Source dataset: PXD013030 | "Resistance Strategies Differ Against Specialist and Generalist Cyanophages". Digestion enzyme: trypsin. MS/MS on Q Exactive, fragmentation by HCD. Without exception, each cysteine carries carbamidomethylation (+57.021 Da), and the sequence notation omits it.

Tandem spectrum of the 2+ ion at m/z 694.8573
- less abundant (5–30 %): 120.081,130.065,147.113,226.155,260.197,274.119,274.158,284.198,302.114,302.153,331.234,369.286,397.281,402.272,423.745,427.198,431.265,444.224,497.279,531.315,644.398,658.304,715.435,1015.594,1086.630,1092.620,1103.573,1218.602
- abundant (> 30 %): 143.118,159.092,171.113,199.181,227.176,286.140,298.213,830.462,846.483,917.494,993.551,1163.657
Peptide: GLDWSDAIEAALK
Confidence: 99%
Close rivals: nothing close
PTMs: none
Error: +1.2 ppm
Backbone bonds with an ion: 11 of 12
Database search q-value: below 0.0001
Observed mass: 1387.700 Da
What each peak is:
917.494  y9
143.118  a2
159.092  immonium W
171.113  b2
830.462  y8
286.140  b3
274.119  int. WS
1103.573  y10
1218.602  y11
715.435  y7
531.315  y5
302.114  int. DW
402.272  y4
644.398  y6
147.113  y1
331.234  y3
260.197  y2
Probably co-isolated: IIAVFPTLVFGGR, 2+, precursor 695.42. Ions: b2 227.176, b3 298.213, b4 397.281, y8 846.483, y9 993.551, y10 1092.620, y11 1163.657